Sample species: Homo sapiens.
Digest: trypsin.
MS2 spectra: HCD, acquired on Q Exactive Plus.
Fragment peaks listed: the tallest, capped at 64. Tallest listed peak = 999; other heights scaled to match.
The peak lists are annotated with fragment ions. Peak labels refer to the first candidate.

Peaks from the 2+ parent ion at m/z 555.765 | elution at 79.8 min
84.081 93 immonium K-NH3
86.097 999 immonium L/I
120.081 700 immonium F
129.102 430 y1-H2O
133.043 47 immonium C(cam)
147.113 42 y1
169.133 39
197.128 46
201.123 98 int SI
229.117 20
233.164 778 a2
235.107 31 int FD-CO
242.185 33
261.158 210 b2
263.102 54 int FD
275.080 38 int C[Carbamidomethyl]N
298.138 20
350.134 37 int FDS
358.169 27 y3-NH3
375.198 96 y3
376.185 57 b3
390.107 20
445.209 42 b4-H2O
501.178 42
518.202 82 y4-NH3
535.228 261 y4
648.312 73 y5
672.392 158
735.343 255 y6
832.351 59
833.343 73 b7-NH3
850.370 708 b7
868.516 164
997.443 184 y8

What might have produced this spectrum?
LFDSIC[Carbamidomethyl]NNK (confidence 99%)

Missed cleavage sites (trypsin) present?
No missed sites.

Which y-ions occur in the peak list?
y1, y3, y4, y5, y6 and y8.